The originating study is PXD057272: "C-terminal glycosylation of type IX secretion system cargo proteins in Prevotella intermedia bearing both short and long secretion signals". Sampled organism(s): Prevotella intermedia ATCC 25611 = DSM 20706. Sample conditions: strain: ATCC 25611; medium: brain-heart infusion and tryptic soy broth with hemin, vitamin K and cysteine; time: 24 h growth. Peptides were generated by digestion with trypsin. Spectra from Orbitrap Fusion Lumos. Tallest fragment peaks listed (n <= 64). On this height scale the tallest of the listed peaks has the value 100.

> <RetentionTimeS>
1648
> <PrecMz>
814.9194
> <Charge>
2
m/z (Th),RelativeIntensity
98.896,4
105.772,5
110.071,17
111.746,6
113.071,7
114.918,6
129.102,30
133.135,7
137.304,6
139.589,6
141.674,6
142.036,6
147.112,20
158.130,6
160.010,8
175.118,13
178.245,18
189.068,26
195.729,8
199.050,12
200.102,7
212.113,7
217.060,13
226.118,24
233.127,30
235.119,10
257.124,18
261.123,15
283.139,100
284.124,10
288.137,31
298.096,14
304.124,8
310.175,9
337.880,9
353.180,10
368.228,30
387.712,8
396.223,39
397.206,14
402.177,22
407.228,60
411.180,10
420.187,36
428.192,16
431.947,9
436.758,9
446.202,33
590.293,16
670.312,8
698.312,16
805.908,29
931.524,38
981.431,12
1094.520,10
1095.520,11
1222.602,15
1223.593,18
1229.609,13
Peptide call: GMVLC[Carbamidomethyl]HPGQ[Deamidated]IKPYK - 95%
Modifications: carbamidomethylation on C5 and deamidation on Q9; Precursor error: +1.7 ppm; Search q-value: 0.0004; Protein match: Elongation factor Tu (tuf, A0A2G9IHV0); Residues: 291-304; Order not fixed by the main ion series: G1-M2, L4-H6, P7-Q9
Annotation:
110.071,immonium H
129.102,y1-H2O
147.112,y1
189.068,b2
284.124,internal PGQ[Deamidated]
288.137,b3
310.175,y2
397.206,internal PGQ[Deamidated]I
407.228,y3
411.180,internal LC[Carbamidomethyl]H
670.312,a6
698.312,b6
805.908,prec-H2O^2+
931.524,y8
981.431,b9
1094.520,b10
1095.520,b10 isotope
1222.602,b11